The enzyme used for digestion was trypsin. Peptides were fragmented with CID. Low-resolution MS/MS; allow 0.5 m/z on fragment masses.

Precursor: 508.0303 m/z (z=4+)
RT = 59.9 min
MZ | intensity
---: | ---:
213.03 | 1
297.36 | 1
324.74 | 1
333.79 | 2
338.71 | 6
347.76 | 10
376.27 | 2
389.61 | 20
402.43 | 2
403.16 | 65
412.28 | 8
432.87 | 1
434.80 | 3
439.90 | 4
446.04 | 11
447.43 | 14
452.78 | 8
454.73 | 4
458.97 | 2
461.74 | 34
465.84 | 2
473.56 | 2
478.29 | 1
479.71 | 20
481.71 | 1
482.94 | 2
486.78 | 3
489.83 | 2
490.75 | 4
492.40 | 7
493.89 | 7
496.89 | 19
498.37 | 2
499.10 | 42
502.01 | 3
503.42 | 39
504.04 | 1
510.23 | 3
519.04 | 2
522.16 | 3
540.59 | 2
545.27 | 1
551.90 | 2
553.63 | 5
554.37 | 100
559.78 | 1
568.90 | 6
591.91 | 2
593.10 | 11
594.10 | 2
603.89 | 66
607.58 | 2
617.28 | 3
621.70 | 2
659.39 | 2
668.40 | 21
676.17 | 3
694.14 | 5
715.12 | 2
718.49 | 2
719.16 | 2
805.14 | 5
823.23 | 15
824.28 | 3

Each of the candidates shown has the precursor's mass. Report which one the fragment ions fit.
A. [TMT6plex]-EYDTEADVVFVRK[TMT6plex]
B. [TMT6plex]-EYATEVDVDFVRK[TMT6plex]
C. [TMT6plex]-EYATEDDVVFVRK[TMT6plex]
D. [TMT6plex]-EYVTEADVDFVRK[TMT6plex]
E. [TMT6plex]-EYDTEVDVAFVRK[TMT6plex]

Final answer: B, [TMT6plex]-EYATEVDVDFVRK[TMT6plex]. Counting the matched b and y ions gives 4 for A, 16 for B, 13 for C, 8 for D and 4 for E.

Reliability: high
Fragment matches: 347.76 (b4^2+); 376.27 (y1); 389.61 (y4^2+); 403.16 (y8^3+); 412.28 (b5^2+); 446.04 (y9^3+); 447.43 (y5^2+); 452.78 (b6-18^2+); 461.74 (b6^2+); 479.71 (y10^3+); 496.89 (y6^2+); 522.16 (b2); 554.37 (y7^2+); 593.10 (b3); 594.10 (b3 13C); 603.89 (y8^2+); 668.40 (y9^2+); 676.17 (b4-18); 694.14 (b4); 805.14 (b5-18); 823.23 (b5); 824.28 (b5 13C)